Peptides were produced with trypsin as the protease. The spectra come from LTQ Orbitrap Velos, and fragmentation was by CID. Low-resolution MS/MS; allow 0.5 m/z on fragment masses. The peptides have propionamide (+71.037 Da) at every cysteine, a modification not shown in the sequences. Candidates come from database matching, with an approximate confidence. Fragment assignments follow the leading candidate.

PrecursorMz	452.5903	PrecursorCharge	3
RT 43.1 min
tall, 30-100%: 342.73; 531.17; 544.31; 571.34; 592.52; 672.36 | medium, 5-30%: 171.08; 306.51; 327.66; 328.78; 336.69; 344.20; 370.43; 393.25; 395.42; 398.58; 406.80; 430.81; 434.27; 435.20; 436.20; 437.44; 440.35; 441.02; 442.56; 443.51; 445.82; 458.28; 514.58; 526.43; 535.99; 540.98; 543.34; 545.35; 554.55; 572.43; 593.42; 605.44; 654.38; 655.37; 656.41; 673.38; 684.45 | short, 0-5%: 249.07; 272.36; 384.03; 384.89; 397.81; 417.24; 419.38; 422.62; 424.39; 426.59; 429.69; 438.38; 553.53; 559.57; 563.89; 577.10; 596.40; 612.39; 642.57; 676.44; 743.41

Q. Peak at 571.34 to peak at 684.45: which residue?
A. The two peaks differ by 113.11; this matches leucine or isoleucine (L/I), residue mass 113.08.

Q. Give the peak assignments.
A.
544.31 → y4
672.36 → y5
336.69 → y5^2+
393.25 → y6^2+
563.89 → y9^2+
458.28 → b4
571.34 → b5
684.45 → b6
342.73 → b6^2+
406.80 → b7^2+
654.38 → y5-H2O
327.66 → y5-H2O^2+
545.35 → y4 13C
572.43 → b5 13C
673.38 → y5 13C

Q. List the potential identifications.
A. KTVEIIQSFYK (0.99)

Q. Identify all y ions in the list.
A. y4, y5, y6 and y9.

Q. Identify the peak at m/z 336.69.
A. At m/z 336.69: y5^2+, corresponding to the last 5 residues (QSFYK), charge 2+.

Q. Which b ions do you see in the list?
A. b4, b5, b6 and b7.

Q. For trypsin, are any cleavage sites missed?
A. Number missed: 1, directly after K1.